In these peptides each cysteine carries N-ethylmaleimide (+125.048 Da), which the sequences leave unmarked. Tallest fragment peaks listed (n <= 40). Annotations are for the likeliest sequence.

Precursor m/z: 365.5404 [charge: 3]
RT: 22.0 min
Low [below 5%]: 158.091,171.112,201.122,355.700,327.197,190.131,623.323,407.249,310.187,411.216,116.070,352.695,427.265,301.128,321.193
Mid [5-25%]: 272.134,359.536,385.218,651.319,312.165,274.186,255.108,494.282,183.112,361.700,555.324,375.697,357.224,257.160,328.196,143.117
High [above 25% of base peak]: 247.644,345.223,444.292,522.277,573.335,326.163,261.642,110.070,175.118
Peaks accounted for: [(110.070, "immonium H"), (143.117, "int(VA-CO)"), (158.091, "y1-NH3"), (171.112, "int(VA)"), (175.118, "y1"), (255.108, "b2-NH3"), (257.160, "y2-NH3"), (261.642, "b4^2"), (272.134, "b2"), (274.186, "y2"), (326.163, "b5^2"), (327.197, "y8^3"), (328.196, "y3-NH3"), (345.223, "y3"), (355.700, "y6^2"), (357.224, "a3"), (359.536, "parent-H2O^3"), (375.697, "b6^2"), (385.218, "b3"), (407.249, "int(RLH)"), (411.216, "b7^2"), (427.265, "y4-NH3"), (444.292, "y4"), (494.282, "a4"), (522.277, "b4"), (555.324, "y5-H2O"), (573.335, "y5"), (623.323, "a5"), (651.319, "b5")]
Matches: {"DRLHEVAVR": "99%"}
Theoretical neutral mass: 1093.5992 Da; Error: +0.1 ppm; Share of listed intensity explained: 76%; Backbone bonds with an ion: 8 of 8; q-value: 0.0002; Order not shown by the fragments: none

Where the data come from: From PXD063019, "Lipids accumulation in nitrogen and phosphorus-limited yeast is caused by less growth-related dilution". Organisms in this study: Yarrowia lipolytica and Rhodotorula toruloides. Cryomilled cells lysed in SDS, reduced, NEM-alkylated, methanol-chloroform precipitated, UPS2 spiked, LysC/trypsin digested, medium-pH reverse-phase fractionated into 24 fractions; label-free DDA on nLC-1200 with Orbitrap Fusion Lumos, 90-min gradient. Experimental condition: strain: IFO0880; material: cells; method: label-free data-dependent acquisition, Orbitrap Fusion Lumos. Proteolysis was carried out with trypsin. Frag. method: HCD.